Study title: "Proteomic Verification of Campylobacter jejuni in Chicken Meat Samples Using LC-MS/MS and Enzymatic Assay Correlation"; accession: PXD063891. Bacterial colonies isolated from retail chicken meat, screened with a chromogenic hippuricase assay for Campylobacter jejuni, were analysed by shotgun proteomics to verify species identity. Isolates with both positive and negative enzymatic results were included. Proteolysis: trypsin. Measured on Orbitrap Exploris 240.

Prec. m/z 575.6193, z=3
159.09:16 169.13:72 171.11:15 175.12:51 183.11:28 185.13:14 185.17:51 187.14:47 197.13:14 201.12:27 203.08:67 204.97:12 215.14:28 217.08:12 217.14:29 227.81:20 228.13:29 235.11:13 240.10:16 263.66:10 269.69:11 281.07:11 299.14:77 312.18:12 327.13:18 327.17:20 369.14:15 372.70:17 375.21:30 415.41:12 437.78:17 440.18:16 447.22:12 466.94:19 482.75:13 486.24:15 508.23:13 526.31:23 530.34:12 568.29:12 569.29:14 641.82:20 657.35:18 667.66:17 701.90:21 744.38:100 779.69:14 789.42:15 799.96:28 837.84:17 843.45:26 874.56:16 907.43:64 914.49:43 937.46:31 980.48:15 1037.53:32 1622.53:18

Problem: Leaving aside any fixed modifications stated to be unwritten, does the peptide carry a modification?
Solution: None to report.

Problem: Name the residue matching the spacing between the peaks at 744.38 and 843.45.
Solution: The step is 99.07; valine (V) has residue mass 99.07 and matches it.

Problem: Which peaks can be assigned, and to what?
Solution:
| m/z | ion |
|---|---|
| 175.12 | y1 +R |
| 312.18 | y2 +H |
| 526.31 | y4 +TL |
| 263.66 | y4^2+ |
| 657.35 | y5 +M |
| 744.38 | y6 +S |
| 372.70 | y6^2+ |
| 843.45 | y7 +V |
| 914.49 | y8 +A |
| 327.13 | b2 +YY |
| 641.82 | y11-NH3^2+ |
| 299.14 | a2 |

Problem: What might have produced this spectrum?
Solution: YYVQEQAVSMTLHR
Assignment confidence: confident
Other candidates: none in contention

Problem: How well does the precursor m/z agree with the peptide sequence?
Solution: A theoretical m/z of 575.6190 puts the error at +0.5 ppm.

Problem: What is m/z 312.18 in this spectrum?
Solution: What appears at m/z 312.18 is y2, namely the last 2 residues (HR), charge 1+.

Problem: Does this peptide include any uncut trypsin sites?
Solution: It has none.

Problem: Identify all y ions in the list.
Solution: y1, y2, y4, y5, y6, y7 and y8.